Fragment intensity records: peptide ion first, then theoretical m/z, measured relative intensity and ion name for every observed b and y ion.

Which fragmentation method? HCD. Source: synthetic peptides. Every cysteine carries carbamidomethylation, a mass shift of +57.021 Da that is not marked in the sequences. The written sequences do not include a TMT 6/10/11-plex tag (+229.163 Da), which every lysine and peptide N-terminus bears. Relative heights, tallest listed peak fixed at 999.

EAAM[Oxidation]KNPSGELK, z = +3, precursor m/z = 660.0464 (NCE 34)
359.213 (571) <b1>
376.276 (428) <y1>
430.250 (428) <b2>
489.360 (285) <y2>
503.294 (143) <b5(2+)>
560.315 (999) <b6(2+)>
652.358 (143) <b8(2+)>
665.908 (285) <y8(2+)>
675.424 (285) <y4>
859.509 (428) <y6>

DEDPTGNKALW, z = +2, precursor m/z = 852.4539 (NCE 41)
205.097 (20) <y1>
345.197 (260) <b1>
474.240 (180) <b2>
589.267 (999) <b3>
658.348 (120) <b8(2+)>
680.359 (30) <y10(2+)>
686.319 (40) <b4>
693.867 (70) <b9(2+)>
746.476 (50) <y4>
750.409 (20) <b10(2+)>
787.367 (40) <b5>
844.389 (40) <b6>
917.541 (50) <y6>
958.432 (100) <b7>
1018.588 (20) <y7>
1115.641 (120) <y8>

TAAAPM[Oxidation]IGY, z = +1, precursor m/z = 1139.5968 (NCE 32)
331.218 (80) <b1>
352.187 (20) <y3>
402.255 (180) <b2>
473.292 (639) <b3>
499.222 (10) <y4>
544.329 (999) <b4>
596.275 (120) <y5>
641.382 (50) <b5>
667.312 (20) <y6>
788.417 (80) <b6>
901.501 (40) <b7>
958.523 (20) <b8>

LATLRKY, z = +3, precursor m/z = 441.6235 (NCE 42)
182.081 (90) <y1>
343.254 (669) <b1>
348.224 (30) <y3(2+)>
392.766 (160) <b5(2+)>
404.766 (50) <y4(2+)>
414.291 (969) <b2>
455.290 (60) <y5(2+)>
490.808 (200) <y6(2+)>
515.339 (999) <b3>
539.339 (639) <y2>
628.423 (200) <b4>
784.524 (80) <b5>
980.609 (50) <y6>